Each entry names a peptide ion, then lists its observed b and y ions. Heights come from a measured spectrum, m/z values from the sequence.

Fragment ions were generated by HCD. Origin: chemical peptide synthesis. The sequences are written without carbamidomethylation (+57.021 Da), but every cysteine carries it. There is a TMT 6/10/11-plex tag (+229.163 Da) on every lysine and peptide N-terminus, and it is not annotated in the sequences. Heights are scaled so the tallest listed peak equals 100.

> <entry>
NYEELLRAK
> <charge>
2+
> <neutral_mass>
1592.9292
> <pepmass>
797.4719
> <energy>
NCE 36
344.213: 81.0 <b1+>
376.276: 100.0 <y1+>
415.295: 25.0 <y5++>
447.313: 39.0 <y2+>
479.816: 25.0 <y6++>
507.276: 29.0 <b2+>
574.319: 36.0 <b7++>
603.414: 16.0 <y3+>
609.838: 11.0 <b8++>
625.869: 12.0 <y8++>
636.319: 36.0 <b3+>
765.362: 44.0 <b4+>
829.582: 38.0 <y5+>
878.446: 37.0 <b5+>
958.625: 45.0 <y6+>
991.530: 33.0 <b6+>
1087.667: 39.0 <y7+>
1147.631: 17.0 <b7+>
1218.668: 13.0 <b8+>
1250.731: 55.0 <y8+>

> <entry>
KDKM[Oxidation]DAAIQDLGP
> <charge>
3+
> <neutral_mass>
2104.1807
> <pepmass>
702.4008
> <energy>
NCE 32
116.071: 62.5 <y1+>
173.092: 100.0 <y2+>
286.176: 4.2 <y3+>
294.218: 2.1 <b1++>
351.731: 8.3 <b2++>
603.878: 2.1 <b4++>
661.391: 27.1 <b5++>
696.910: 6.2 <b6++>
732.428: 25.0 <b7++>
788.970: 25.0 <b8++>
853.000: 14.6 <b9++>
910.513: 93.8 <b10++>
967.055: 31.2 <b11++>
995.566: 22.9 <b12++>

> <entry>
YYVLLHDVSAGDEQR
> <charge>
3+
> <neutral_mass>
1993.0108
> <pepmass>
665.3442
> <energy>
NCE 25
175.119: 9.0 <y1+>
303.178: 15.0 <y2+>
432.220: 16.0 <y3+>
509.800: 35.0 <b6++>
547.247: 3.0 <y4+>
557.250: 60.0 <y10++>
567.313: 100.0 <b7++>
604.269: 21.0 <y5+>
613.792: 11.0 <y11++>
616.847: 52.0 <b8++>
655.365: 17.0 <b3+>
660.363: 35.0 <b9++>
675.306: 19.0 <y6+>
695.882: 8.0 <b10++>
762.338: 66.0 <y7+>
768.449: 41.0 <b4+>
781.906: 18.0 <b12++>
846.428: 9.0 <b13++>
861.406: 36.0 <y8+>
881.533: 61.0 <b5+>
976.433: 60.0 <y9+>
1113.492: 15.0 <y10+>

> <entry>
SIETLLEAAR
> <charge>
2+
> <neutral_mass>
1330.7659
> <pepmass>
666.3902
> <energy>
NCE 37
175.119: 66.0 <y1+>
246.156: 5.0 <y2+>
317.202: 69.0 <b1+>
430.286: 17.0 <b2+>
446.236: 7.0 <y4+>
559.320: 36.0 <y5+>
660.377: 48.0 <b4+>
672.404: 8.0 <y6+>
773.461: 100.0 <b5+>
886.545: 39.0 <b6+>
902.494: 24.0 <y8+>
1015.578: 68.0 <y9+>
1086.624: 17.0 <b8+>
1157.661: 21.0 <b9+>

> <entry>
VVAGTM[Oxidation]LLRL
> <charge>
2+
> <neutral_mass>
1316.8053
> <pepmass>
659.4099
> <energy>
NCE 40
132.102: 1.0 <y1+>
288.203: 10.0 <y2+>
329.239: 100.0 <b1+>
401.287: 7.0 <y3+>
428.307: 52.0 <b2+>
499.344: 25.0 <b3+>
514.371: 11.0 <y4+>
556.366: 16.0 <b4+>
593.863: 3.0 <b9++>
657.413: 33.0 <b5+>
804.449: 14.0 <b6+>
890.513: 3.0 <y8+>
917.533: 5.0 <b7+>
989.581: 3.0 <y9+>

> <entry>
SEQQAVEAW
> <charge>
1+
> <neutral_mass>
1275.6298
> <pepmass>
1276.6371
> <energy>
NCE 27
317.202: 3.0 <b1+>
446.245: 9.0 <b2+>
574.303: 13.0 <b3+>
702.362: 30.0 <b4+>
773.399: 53.0 <b5+>
831.400: 1.0 <y7+>
872.468: 72.0 <b6+>
1001.510: 100.0 <b7+>
1072.547: 86.0 <b8+>

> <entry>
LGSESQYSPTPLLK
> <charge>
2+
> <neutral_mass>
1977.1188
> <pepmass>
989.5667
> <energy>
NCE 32
343.254: 32.0 <b1+>
376.276: 87.0 <y1+>
400.276: 14.0 <b2+>
487.308: 14.0 <b3+>
489.360: 42.0 <y2+>
602.444: 3.0 <y3+>
616.350: 37.0 <b4+>
699.497: 100.0 <y4+>
703.382: 21.0 <b5+>
800.544: 8.0 <y5+>
831.441: 51.0 <b6+>
897.597: 72.0 <y6+>
984.629: 42.0 <y7+>
994.504: 49.0 <b7+>
1081.536: 61.0 <b8+>
1147.692: 19.0 <y8+>
1178.589: 2.0 <b9+>
1275.751: 6.0 <y9+>
1279.637: 31.0 <b10+>
1362.783: 13.0 <y10+>
1489.774: 12.0 <b12+>
1491.826: 3.0 <y11+>
1578.858: 2.0 <y12+>
1602.858: 11.0 <b13+>
1635.879: 8.0 <y13+>